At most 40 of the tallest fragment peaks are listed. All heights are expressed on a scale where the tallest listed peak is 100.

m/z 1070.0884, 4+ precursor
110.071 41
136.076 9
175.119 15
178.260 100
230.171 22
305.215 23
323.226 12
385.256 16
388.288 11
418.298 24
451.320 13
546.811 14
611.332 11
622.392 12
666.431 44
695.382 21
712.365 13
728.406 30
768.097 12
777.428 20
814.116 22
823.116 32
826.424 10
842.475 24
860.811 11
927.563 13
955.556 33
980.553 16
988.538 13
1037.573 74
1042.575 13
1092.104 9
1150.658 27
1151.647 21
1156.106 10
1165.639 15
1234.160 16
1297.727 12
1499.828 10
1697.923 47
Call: (+304.21)-LGFYGLHESDLDK(+304.21)VFHLPTTTFIGGQEPALPLR
Match confidence: very high
Molecular formula: C187[13C]14H308N44[15N]4O54 | Intensity explained: 74%
Interpreted peaks: 110.071 -> Imm-H; 136.076 -> Imm-Y; 175.119 -> y1; 305.215 -> cleaved tag; 385.256 -> y3; 418.298 -> b1; 546.811 -> b7(2+); 611.332 -> b8(2+); 622.392 -> b3; 666.431 -> y6; 695.382 -> b13(3+); 712.365 -> b10(2+); 728.406 -> b14(3+); 777.428 -> b15(3+); 823.116 -> b16(3+); 826.424 -> b12(2+); 842.475 -> b5; 860.811 -> b17(3+); 927.563 -> a6; 955.556 -> b6; 980.553 -> y9; 1037.573 -> y10; 1042.575 -> b13(2+); 1092.104 -> b14(2+); 1150.658 -> y11; 1165.639 -> b15(2+); 1234.160 -> b16(2+); 1297.727 -> y12; 1499.828 -> y14; 1697.923 -> y16

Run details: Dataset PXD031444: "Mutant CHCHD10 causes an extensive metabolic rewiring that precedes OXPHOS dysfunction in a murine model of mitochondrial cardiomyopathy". Sample organism: Mus musculus. Recorded for this sample: material: heart. Enzyme used for proteolysis: trypsin. The mass spectrometer used was Orbitrap Fusion Lumos, with HCD as the fragmentation method.